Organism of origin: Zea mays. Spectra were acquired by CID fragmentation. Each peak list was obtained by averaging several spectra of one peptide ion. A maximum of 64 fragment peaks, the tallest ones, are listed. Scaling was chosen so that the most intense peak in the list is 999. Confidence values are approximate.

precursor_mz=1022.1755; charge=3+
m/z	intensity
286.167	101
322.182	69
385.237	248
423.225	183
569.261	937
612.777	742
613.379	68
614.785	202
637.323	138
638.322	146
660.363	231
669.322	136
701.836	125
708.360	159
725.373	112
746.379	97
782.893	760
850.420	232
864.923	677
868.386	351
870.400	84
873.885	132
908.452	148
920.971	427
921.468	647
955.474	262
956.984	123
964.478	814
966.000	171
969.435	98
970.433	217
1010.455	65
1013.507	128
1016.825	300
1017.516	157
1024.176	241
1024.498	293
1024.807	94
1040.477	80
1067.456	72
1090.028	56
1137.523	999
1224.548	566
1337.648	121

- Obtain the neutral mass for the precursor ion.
  3063.505 Da. Working: subtract the proton mass 1.00728 from the m/z, then multiply by 3.

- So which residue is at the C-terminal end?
  Arginine, i.e. R.

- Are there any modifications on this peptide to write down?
  Yes. What should be reported: carbamidomethylation on C21.

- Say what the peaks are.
  286.167 (b3) | 322.182 (y2) | 385.237 (b4) | 423.225 (y3) | 569.261 (y10 2+) | 612.777 (y11 2+) | 637.323 (y5) | 669.322 (y12 2+) | 708.360 (y6) | 725.373 (b13 2+) | 782.893 (b14 2+) | 868.386 (y7) | 873.885 (y15 2+) | 920.971 (b16 2+) | 921.468 (b16 2+ isotope) | 955.474 (b17-H2O 2+) | 964.478 (b17 2+) | 969.435 (y8) | 1040.477 (y9) | 1090.028 (b20-H2O 2+) | 1137.523 (y10) | 1224.548 (y11) | 1337.648 (y12)

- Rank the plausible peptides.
  SVVVLNDIHIDIMDYISPATC[+57.0215]ADVTFR
Conf.: confident

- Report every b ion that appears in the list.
  b3, b4, b13, b14, b16 and b17.

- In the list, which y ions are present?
  y2, y3, y5, y6, y7, y8, y9, y10, y11, y12 and y15.

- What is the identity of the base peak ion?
  Ion y10 is the peak at m/z 1137.523: the last 10 residues (PATCADVTFR), charge 1+.

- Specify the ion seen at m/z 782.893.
  The ion at m/z 782.893 is b14 2+, corresponding to the first 14 residues (SVVVLNDIHIDIMD), charge 2+.